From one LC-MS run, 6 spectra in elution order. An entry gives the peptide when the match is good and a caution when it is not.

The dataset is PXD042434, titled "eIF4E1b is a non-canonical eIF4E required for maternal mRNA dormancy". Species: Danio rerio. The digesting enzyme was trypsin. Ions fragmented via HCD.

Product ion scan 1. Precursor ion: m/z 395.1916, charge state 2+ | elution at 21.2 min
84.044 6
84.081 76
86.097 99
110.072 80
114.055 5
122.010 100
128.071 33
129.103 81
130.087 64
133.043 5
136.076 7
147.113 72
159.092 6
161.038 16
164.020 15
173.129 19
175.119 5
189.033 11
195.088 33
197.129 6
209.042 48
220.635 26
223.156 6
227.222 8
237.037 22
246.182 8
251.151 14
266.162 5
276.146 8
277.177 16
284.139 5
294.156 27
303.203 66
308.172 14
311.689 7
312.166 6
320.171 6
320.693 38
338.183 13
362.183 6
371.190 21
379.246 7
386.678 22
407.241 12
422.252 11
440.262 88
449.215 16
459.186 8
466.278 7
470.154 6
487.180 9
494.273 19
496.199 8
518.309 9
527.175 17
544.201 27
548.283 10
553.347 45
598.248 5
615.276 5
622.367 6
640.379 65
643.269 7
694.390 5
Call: C[+45.9877]SLHGVK
Assignment confidence: good, 90%
Fragment assignments: 147.113 is y1; 246.182 is y2; 303.203 is y3; 440.262 is y4; 220.635 is y4++; 553.347 is y5; 277.177 is y5++; 640.379 is y6; 320.693 is y6++; 237.037 is b2; 487.180 is b4; 544.201 is b5; 643.269 is b6; 129.103 is y1-H2O; 130.087 is y1-NH3; 422.252 is y4-H2O; 622.367 is y6-H2O; 311.689 is y6-H2O++; 122.010 is a1; 209.042 is a2; 459.186 is a4; 615.276 is a6; 386.678 is p-NH3++; 195.088 is internal HG; 223.156 is internal LH-CO; 251.151 is internal LH; 294.156 is internal HGV; 308.172 is internal LHG; 320.171 is internal SLH-H2O; 338.183 is internal SLH; 407.241 is internal LHGV; 84.081 is imm(K-NH3); 86.097 is imm(L/I); 110.072 is imm(H)

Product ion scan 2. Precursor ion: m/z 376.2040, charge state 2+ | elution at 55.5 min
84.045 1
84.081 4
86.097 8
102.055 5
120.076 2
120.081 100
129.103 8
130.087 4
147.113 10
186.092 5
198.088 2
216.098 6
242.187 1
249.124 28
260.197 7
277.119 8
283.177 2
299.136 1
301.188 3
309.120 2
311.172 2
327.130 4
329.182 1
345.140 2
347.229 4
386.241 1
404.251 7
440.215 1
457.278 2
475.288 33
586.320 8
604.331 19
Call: FEAGSIK
Assignment confidence: tentative, 50%
Also possible: FEAGSLK (tentative, 50%)
The I/L forms fit the peaks equally well.
Fragment assignments for the leading candidate: 147.113 is y1; 260.197 is y2; 347.229 is y3; 404.251 is y4; 475.288 is y5; 604.331 is y6; 277.119 is b2; 129.103 is y1-H2O; 130.087 is y1-NH3; 242.187 is y2-H2O; 386.241 is y4-H2O; 457.278 is y5-H2O; 586.320 is y6-H2O; 249.124 is a2; 198.088 is internal AGS-H2O; 216.098 is internal AGS; 329.182 is internal AGSI; 345.140 is internal EAGS; 84.045 is imm(E-H2O); 84.081 is imm(K-NH3); 86.097 is imm(L/I); 102.055 is imm(E); 120.081 is imm(F)

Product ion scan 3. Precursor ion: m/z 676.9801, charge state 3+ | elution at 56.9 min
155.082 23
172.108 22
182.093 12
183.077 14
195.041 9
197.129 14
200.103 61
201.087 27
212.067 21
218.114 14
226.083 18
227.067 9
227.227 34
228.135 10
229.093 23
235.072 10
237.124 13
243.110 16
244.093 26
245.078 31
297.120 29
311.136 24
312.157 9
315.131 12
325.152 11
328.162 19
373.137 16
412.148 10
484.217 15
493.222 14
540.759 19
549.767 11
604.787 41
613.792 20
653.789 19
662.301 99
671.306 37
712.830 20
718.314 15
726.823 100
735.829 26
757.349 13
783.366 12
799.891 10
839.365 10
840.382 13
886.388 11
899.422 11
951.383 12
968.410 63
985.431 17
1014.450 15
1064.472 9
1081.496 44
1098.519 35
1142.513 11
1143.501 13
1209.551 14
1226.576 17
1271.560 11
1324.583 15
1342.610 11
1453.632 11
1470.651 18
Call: QAQQERDELQDEINNQA
Assignment confidence: firm, 99%
Chemical formula: C80H129N27O35 | Source protein: Myosin-9 isoform X1 (myh9b, A0AC58J082)
Fragment assignments: 218.114 is y2; 200.103 is b2; 328.162 is b3; 985.431 is b8; 493.222 is b8++; 1098.519 is b9; 549.767 is b9++; 1226.576 is b10; 613.792 is b10++; 671.306 is b11++; 1470.651 is b12; 735.829 is b12++; 201.087 is y2-NH3; 315.131 is y3-NH3; 182.093 is b2-H2O; 183.077 is b2-NH3; 311.136 is b3-NH3; 839.365 is b7-NH3; 968.410 is b8-NH3; 484.217 is b8-H2O++; 1081.496 is b9-NH3; 540.759 is b9-H2O++; 1209.551 is b10-NH3; 604.787 is b10-H2O++; 1324.583 is b11-NH3; 662.301 is b11-H2O++; 1453.632 is b12-NH3; 726.823 is b12-H2O++; 783.366 is b13-H2O++; 840.382 is b14-H2O++; 172.108 is a2; 227.067 is internal DE-H2O; 228.135 is internal IN; 229.093 is internal NN; 243.110 is internal NQ; 244.093 is internal QD; 245.078 is internal DE; 373.137 is internal QDE

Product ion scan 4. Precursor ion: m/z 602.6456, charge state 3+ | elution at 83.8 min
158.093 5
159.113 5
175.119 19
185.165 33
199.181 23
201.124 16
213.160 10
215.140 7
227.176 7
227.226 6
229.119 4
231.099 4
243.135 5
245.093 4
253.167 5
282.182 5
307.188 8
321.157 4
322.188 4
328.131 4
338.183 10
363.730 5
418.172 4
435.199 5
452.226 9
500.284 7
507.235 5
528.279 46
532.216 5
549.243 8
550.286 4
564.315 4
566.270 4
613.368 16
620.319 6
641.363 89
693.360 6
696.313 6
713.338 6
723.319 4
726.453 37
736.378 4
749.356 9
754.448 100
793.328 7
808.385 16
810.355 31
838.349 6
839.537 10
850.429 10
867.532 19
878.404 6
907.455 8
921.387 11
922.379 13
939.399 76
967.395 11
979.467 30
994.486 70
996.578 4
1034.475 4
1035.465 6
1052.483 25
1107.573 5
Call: no peptide assigned

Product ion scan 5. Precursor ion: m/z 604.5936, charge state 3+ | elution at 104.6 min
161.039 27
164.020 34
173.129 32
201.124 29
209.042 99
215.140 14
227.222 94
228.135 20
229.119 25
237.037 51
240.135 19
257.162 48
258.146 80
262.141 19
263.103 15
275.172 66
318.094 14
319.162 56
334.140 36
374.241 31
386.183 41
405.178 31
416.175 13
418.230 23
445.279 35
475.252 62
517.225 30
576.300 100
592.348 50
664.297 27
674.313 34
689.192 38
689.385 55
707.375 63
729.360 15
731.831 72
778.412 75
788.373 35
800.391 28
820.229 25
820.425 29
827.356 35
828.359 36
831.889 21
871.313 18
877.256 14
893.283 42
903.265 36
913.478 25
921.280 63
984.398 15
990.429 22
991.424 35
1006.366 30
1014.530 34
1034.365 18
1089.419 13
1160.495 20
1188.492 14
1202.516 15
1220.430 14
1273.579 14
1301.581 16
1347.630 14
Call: no peptide assigned

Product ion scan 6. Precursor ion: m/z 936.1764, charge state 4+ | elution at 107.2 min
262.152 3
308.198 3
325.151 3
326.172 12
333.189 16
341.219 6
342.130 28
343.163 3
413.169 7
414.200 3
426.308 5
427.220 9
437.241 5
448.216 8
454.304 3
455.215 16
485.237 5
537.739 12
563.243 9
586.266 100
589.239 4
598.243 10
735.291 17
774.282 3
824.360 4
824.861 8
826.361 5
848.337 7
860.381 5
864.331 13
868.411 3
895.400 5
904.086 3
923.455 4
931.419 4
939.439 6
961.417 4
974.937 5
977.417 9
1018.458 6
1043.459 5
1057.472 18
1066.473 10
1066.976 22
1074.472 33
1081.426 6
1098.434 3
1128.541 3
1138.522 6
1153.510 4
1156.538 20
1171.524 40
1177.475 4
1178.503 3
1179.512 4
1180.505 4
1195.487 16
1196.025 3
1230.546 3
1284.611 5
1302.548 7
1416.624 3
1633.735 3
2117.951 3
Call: LGLGIDEDEDVPVEEPSSAAAPEDIPPLEGDDDASR and a sodium ion in place of a proton (+21.982 Da), position not fixed by the fragments
Assignment confidence: tentative, 40%
Fragment assignments: 262.152 is y2; 333.189 is y3; 448.216 is y4; 563.243 is y5; 735.291 is y7; 864.331 is y8; 977.417 is y9; 1074.472 is y10; 537.739 is y10++; 1171.524 is y11; 586.266 is y11++; 1284.611 is y12; 824.360 is y15++; 895.400 is y17++; 1066.473 is y21++; 341.219 is b4; 454.304 is b5; 1057.472 is b10; 1156.538 is b11; 1153.510 is y11-H2O; 1138.522 is b11-H2O; 426.308 is a5; 1128.541 is a11; 308.198 is internal IPP; 326.172 is internal PVE; 343.163 is internal PSSA; 414.200 is internal PSSAA; 437.241 is internal PPLE; 455.215 is internal PVEE; 485.237 is internal PSSAAA; 824.861 is y15++ 13C; 1066.976 is y21++ 13C